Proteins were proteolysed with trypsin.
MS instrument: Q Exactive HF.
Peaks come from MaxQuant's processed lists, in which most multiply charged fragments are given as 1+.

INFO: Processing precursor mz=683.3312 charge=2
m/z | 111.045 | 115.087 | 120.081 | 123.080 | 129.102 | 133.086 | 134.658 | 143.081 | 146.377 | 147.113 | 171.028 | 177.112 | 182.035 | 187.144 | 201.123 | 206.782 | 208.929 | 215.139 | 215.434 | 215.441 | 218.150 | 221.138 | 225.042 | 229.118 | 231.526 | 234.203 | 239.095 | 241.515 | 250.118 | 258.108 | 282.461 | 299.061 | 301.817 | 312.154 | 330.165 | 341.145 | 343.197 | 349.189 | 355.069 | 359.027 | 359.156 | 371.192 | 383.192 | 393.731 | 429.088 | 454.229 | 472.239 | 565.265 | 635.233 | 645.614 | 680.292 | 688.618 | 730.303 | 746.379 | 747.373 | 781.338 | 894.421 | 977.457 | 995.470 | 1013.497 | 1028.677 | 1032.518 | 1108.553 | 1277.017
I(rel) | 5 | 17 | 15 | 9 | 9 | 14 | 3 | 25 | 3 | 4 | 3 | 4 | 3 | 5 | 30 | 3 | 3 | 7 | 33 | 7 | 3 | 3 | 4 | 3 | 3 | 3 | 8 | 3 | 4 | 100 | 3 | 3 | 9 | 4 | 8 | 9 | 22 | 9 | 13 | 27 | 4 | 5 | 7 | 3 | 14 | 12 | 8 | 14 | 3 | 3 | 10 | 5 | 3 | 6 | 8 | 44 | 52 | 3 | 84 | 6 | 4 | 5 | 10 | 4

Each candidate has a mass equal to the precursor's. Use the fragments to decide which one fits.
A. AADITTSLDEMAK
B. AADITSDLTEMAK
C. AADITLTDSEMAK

C = AADITLTDSEMAK. Ion types: b and y; matched: 10 for A, 10 for B and 13 for C.

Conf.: 99%
Annotation:
* 115.087 = a2
* 129.102 = y1-18
* 143.081 = b2
* 147.113 = y1
* 187.144 = internal IT-28
* 201.123 = y2-17
* 215.139 = internal IT
* 218.150 = y2
* 229.118 = internal DI
* 258.108 = b3
* 312.154 = internal DIT-18
* 330.165 = internal DIT
* 343.197 = a4
* 349.189 = y3
* 371.192 = b4
* 454.229 = b5-18
* 472.239 = b5
* 565.265 = y5
* 680.292 = y6
* 781.338 = y7
* 894.421 = y8
* 977.457 = y9-18
* 995.470 = y9
* 1108.553 = y10